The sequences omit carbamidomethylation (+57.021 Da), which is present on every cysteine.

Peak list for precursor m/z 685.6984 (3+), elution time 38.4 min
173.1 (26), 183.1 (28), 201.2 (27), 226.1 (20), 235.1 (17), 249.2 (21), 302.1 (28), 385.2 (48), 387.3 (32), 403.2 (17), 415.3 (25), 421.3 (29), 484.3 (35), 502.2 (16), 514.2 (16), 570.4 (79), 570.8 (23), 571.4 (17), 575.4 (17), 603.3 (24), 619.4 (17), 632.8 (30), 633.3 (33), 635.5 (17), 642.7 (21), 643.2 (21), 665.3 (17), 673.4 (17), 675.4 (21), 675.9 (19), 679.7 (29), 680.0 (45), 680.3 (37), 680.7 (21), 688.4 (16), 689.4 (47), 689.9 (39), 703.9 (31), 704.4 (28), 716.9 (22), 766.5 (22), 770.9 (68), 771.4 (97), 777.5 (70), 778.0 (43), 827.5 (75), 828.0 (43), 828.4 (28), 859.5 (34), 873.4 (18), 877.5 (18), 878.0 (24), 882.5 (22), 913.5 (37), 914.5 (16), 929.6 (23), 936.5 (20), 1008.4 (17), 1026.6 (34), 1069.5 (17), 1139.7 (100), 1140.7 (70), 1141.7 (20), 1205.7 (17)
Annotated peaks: 173.1 (b2); 302.1 (b3); 403.2 (b4); 484.3 (b5-18); 502.2 (b5); 570.4 (y11^2); 673.4 (y7-18); 675.4 (y13^2); 680.0 (prec-18^3); 703.9 (y14^2); 777.5 (y15^2); 827.5 (y16^2); 878.0 (y17^2); 929.6 (y9); 1139.7 (y11); 1140.7 (y11+i)
Peptide matches:
  DGETVFGPIPLTHTSLGSVK: highly likely, 90%
Modified residues: none
Error: +2.4 ppm
Explained intensity: 34%
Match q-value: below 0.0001
Source protein: Copper-binding protein (Nmar_1649, A9A1N0)
Location: 73-92
Protein's organism: Nitrosopumilus maritimus

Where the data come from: The sample material stems from Nitrosopumilus maritimus SCM1. Recorded for this sample: strain: SCM1; material: whole cells; medium: trace metal clean medium with 1 mM ammonia. Cleaved with trypsin. Note that the instrument was Orbitrap Fusion. Fragment masses are of low resolution, good to about 0.5 m/z.